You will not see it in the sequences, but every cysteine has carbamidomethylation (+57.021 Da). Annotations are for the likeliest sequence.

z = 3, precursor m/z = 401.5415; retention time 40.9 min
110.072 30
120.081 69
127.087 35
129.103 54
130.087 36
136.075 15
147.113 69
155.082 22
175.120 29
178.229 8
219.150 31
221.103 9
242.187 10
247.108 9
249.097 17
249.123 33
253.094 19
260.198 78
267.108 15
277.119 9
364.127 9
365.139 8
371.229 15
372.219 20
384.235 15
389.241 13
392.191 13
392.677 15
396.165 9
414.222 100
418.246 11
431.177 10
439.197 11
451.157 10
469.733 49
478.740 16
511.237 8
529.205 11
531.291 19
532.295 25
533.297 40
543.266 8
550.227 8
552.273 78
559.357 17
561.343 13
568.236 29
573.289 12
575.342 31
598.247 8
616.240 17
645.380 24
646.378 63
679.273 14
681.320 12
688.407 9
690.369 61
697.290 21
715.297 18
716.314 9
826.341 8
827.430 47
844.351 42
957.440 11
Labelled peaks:
H immonium: 110.072
F immonium: 120.081
y1-H2O: 129.103
y1-NH3: 130.087
y1: 147.113
a2: 219.150
y2-H2O: 242.187
EH-H2O internal: 249.097
FE-CO internal: 249.123
HD internal: 253.094
y2: 260.198
EH internal: 267.108
FE internal: 277.119
y3-H2O: 371.229
y3: 389.241
y7++: 414.222
DSVE internal: 431.177
HDSV internal: 439.197
y8-H2O++: 469.733
y8++: 478.740
FEHD internal: 529.205
y9-H2O++: 543.266
y9++: 552.273
y5: 575.342
y6: 690.369
b6-H2O: 697.290
y7: 827.430
Peptide call: VFEHDSVELK
Probability correct: 0.99
Modified residues: none | Monoisotopic mass: 1201.5979 Da | Precursor error: +4.0 ppm | Matched intensity: 59% | Backbone bonds with an ion: 8 of 9 | Observed mass: 1201.603 Da

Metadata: The enzyme used for digestion was trypsin. MS instrument: Orbitrap Fusion Lumos | fragmentation: HCD.